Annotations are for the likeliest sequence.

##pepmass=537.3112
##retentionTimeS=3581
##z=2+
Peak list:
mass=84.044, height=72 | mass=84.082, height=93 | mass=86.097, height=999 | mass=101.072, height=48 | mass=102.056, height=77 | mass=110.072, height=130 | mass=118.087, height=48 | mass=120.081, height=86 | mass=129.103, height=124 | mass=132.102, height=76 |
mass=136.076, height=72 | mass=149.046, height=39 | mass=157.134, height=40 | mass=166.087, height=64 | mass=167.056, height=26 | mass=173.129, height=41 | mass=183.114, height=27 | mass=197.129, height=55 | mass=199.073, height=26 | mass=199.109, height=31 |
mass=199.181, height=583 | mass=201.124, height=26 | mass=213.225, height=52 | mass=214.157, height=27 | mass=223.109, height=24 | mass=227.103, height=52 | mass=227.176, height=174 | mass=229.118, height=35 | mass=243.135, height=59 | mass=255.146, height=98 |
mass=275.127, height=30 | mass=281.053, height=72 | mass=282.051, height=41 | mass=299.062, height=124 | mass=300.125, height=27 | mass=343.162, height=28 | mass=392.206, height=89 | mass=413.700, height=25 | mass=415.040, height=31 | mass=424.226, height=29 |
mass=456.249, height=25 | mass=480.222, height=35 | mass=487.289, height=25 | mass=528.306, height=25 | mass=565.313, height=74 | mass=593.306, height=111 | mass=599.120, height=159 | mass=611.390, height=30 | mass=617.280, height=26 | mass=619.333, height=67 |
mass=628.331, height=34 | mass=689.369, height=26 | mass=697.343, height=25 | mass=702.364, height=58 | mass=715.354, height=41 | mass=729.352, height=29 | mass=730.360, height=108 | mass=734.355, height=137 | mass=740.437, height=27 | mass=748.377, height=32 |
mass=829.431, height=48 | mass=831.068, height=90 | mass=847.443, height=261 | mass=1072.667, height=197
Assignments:
  118.087 y(1)
  255.146 y(2)
  392.206 y(3)
  619.333 y(5)
  734.355 y(6)
  847.443 y(7)
  424.226 y(7)²⁺
  227.176 b(2)
  829.431 y(7)-H2O
  199.181 a(2)
  528.306 precursor-H2O²⁺
  201.124 int. LD-CO
  229.118 int. LD
  275.127 int. HH
  343.162 int. LDN
  456.249 int. ILDN
  480.222 int. DNLH
  86.097 immonium L/I
  110.072 immonium H
Hits: {"IILDNLHHV": "99%"}
Calculated monoisotopic mass: 1072.6029 Da | Precursor error: +4.6 ppm | Explained intensity: 52% | Cleavages seen: 6 of 8 | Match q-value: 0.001 | Residues whose order the peaks leave open: N5-L6

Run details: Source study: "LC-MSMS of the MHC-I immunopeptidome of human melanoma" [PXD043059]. Species sampled: Homo sapiens. No protease was used to prepare these peptides. Instrument = orbitrap.